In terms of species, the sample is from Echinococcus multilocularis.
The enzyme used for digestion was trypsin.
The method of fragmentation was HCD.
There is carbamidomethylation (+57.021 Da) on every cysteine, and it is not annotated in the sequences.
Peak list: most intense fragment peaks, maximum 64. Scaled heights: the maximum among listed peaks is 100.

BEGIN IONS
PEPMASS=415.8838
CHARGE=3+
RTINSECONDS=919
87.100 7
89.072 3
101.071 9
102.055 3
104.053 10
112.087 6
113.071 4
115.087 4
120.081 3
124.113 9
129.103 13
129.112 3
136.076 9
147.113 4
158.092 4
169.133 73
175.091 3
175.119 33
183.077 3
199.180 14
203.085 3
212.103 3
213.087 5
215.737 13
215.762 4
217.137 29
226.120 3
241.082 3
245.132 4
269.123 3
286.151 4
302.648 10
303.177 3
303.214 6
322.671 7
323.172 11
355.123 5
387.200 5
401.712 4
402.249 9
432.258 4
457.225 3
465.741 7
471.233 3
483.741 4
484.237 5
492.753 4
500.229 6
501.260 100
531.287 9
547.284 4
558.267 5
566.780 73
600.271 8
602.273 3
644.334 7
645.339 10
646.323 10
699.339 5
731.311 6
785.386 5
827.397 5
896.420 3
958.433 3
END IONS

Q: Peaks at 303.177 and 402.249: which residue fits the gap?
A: The peaks are 99.072 apart, matching valine (V) with residue mass 99.068.

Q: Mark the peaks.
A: y(1) +R = 175.119, y(2) +Q = 303.177, y(3) +V = 402.249, y(4) +E = 531.287, y(6)++ +RD = 401.712, y(7)++ +Q = 465.741, y(8)++ +A = 501.260, y(9)++ +M = 566.780, b(2) +LM = 245.132, y(1)-NH3 = 158.092, y(2)-NH3 = 286.151, y(6)-NH3 = 785.386, y(7)-NH3++ = 457.225, y(9)-NH3++ = 558.267, a(2) = 217.137, internal MA-CO = 175.091, internal MA = 203.085, internal AQRD = 471.233, imm Q = 101.071, imm E = 102.055, imm M = 104.053, imm R-NH3 = 112.087, imm R = 129.112

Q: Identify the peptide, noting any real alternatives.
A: LMAQRDEVQR (very strong)

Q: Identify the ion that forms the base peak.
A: You are looking at y(8)++ at m/z 501.260, which corresponds to the last 8 residues (AQRDEVQR), charge 2+.

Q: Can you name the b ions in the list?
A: b2.

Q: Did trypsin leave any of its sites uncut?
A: Missed cleavage count: 1; located after R5.